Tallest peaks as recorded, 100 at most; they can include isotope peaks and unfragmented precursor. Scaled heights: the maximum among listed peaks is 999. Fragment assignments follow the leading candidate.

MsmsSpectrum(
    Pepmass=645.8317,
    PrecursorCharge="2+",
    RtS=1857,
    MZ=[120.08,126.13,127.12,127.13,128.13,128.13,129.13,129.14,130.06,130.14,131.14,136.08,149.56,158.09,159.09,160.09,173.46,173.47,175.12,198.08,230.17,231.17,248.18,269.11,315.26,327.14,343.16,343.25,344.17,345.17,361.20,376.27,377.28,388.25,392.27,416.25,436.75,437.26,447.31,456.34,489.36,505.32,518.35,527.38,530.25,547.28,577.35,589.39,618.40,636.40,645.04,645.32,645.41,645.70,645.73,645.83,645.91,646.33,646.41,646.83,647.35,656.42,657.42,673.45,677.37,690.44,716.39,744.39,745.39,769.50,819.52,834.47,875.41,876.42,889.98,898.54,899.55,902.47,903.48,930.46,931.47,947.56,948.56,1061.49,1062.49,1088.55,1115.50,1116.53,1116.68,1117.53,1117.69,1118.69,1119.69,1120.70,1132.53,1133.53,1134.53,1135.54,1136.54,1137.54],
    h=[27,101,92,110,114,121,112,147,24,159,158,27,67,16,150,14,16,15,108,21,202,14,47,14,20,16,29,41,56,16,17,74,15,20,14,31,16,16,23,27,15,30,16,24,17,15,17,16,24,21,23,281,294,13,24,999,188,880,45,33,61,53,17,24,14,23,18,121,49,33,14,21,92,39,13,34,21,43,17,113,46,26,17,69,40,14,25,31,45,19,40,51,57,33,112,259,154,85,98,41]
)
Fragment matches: 645.83 -> p++; 646.33 -> p++ iso1; 230.17 -> tag ion; 130.14 -> reporter ion; 131.14 -> reporter ion; 159.09 -> imm W; 129.14 -> reporter ion; 744.39 -> b5; 128.13 -> reporter ion; 128.13 -> reporter ion; 930.46 -> b6; 129.13 -> reporter ion; 127.13 -> reporter ion; 175.12 -> y1; 126.13 -> reporter ion; 875.41 -> y7; 127.12 -> reporter ion; 344.17 -> y2-NH3; 745.39 -> b5 iso1; 931.47 -> b6 iso1; 902.47 -> a6; 876.42 -> y7 iso1; 646.83 -> p++ iso2; 416.25 -> b1; 388.25 -> a1; 716.39 -> a5; 530.25 -> y3-NH3; 361.20 -> y2; 903.48 -> a6 iso1; 158.09 -> y1-NH3; 345.17 -> y2-NH3 iso1; 547.28 -> y3; 160.09 -> imm W iso1; 231.17 -> tag ion iso1
Candidate sequences:
#1 [TMT6plex]-WGGDVWWR, very likely, 95%
Elemental formula: C60[13C]4H84N15[15N]O13; Intensity explained: 58%; Cleavages seen: 4 of 7; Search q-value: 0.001; From protein: Holocytochrome c-type synthase (CTHT_0046440, G0S9M6); Location: 315-322; Measured neutral mass: 1289.649 Da; Stretches of unproven order: G2-V5

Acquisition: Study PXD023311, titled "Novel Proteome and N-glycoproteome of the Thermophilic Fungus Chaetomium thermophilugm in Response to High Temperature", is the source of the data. The origin of the sample is Thermochaetoides thermophila. Conditions of this sample: strain: CGMCC 3.17990; material: mycelium; medium: CCM medium; time: 3 days growth; temperature: 30, 50 and 55 °C mixed in one TMT set; fraction: 2. The proteins had been digested by trypsin. Fragmentation by HCD; spectra measured on Q Exactive Plus.